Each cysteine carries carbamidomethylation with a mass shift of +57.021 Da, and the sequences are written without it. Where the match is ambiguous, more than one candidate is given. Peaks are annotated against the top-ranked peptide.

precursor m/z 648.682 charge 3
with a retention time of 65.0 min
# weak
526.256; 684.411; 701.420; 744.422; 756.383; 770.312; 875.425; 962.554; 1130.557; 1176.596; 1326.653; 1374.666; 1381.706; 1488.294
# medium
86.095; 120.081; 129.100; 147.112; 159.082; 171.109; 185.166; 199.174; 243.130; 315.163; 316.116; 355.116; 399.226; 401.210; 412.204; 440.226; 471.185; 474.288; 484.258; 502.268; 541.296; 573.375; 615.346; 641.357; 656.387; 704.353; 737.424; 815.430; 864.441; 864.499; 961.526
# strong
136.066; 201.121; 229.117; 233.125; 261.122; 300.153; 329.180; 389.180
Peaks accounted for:
147.112: y1
573.375: y5
701.420: y6
864.499: y7
961.526: y8
229.117: b2
300.153: b3
399.226: b4
641.357: b6
756.383: b7
129.100: y1-H2O
329.180: y3-H2O
684.411: y6-NH3
201.121: a2
316.116: internal-EDA
389.180: internal-PYQ
502.268: internal-PYQL
615.346: internal-PYQLL
86.095: immonium L/I
Assignment: DIAVLEDAGVPYQLLEAK
Match confidence: 99%
Other candidates: none
Mods: none; Formula: C88H142N20O29; Calculated mass: 1943.0252 Da; Explained intensity: 51%; Cleavages seen: 10 of 17; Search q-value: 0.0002; Precursor neutral mass: 1943.024 Da; Stretches of unproven order: D1-I2, L5-E6, A8-V10, L14-A17

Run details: The proteins were cleaved with trypsin.